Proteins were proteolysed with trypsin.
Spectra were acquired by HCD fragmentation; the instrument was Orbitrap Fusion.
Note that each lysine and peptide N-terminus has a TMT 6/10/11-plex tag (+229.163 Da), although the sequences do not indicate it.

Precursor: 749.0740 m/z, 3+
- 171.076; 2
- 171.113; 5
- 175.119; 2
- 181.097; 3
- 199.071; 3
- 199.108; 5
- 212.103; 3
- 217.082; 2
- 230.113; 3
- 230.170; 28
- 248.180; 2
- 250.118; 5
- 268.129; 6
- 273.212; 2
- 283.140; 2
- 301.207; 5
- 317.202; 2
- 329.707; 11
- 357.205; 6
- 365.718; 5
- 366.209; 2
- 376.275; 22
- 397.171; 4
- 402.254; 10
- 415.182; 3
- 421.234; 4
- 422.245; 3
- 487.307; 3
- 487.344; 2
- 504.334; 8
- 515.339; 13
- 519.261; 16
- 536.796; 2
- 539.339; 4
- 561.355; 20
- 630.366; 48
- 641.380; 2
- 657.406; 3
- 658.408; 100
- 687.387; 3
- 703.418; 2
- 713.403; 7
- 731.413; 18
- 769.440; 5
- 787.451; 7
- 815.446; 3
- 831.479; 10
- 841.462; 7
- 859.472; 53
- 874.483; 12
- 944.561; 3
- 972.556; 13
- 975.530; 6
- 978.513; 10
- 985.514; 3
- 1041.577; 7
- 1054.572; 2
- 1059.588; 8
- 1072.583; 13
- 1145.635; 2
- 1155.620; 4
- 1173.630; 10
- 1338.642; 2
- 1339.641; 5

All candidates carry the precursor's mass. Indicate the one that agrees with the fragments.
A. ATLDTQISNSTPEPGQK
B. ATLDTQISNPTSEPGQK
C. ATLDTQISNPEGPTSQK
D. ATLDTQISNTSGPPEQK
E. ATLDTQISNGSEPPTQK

B, sequence ATLDTQISNPTSEPGQK. The b and y ion matches total 17 for A, 19 for B, 14 for C, 14 for D and 13 for E.

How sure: very high, 99%
Assignments: y1 = 376.275, y2 = 504.334, y3 = 561.355, y4 = 658.408, y4++ = 329.707, y5 = 787.451, y6 = 874.483, y7 = 975.530, y8 = 1072.583, y8++ = 536.796, b1 = 301.207, b2 = 402.254, b3 = 515.339, b4 = 630.366, b5 = 731.413, b6 = 859.472, b7 = 972.556, b8 = 1059.588, b9 = 1173.630, y2-NH3 = 487.307, y4-NH3 = 641.380, y5-H2O = 769.440, y8-H2O = 1054.572, b5-H2O = 713.403, b6-H2O = 841.462, b8-H2O = 1041.577, b9-H2O = 1155.620, a1 = 273.212, a3 = 487.344, a5 = 703.418, a6 = 831.479, a7 = 944.561, a9 = 1145.635, internal PT-CO = 171.113, internal PT-H2O = 181.097, internal DT-H2O = 199.071, internal PT = 199.108, internal NP = 212.103, internal DT = 217.082, internal TQ = 230.113, internal PGQ = 283.140, internal PTSE = 415.182, cleaved tag = 230.170